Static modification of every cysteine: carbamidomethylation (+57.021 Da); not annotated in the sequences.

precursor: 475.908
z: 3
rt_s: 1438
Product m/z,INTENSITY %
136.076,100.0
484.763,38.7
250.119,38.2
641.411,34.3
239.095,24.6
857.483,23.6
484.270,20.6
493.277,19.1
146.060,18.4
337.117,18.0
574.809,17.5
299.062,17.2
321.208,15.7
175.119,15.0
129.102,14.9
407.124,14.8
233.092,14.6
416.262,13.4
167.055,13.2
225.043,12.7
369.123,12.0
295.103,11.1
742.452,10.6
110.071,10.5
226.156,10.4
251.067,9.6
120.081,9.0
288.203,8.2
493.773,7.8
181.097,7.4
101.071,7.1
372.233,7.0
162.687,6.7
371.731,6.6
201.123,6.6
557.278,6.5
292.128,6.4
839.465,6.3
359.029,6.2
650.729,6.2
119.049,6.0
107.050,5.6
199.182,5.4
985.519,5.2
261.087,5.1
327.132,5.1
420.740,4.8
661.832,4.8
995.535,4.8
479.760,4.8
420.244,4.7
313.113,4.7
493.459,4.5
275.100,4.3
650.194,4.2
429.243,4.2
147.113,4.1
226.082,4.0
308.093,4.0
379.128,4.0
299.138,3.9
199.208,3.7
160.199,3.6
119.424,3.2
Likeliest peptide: NYYQDTPKQIR (99%)
Share of listed intensity explained: 55%
Protein: Nucleolar protein 16 (NOP16, Q9Y3C1)
Position in protein: 139-149
Stretches of unproven order: N1-Y2, P7-K8
Matched peaks: y1 175.119, y2 288.203, y3 416.262, y5 641.411, y5^2+ 321.208, y6 742.452, y6^2+ 371.731, y7 857.483, y7^2+ 429.243, y8^2+ 493.277, y9^2+ 574.809, y7-H2O 839.465, y7-H2O^2+ 420.244, y8-H2O^2+ 484.270, y8-NH3^2+ 484.763, b2-NH3 261.087, a2 250.119, internal-PK 226.156, internal-YQ 292.128, internal-YY-CO 299.138, internal-YY 327.132, imm Q 101.071, imm Y 136.076

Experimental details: Source species: Homo sapiens. Experimental condition: treatment: untreated. Digestion was done with trypsin. The spectra come from Orbitrap Exploris 240, and fragmentation was by HCD.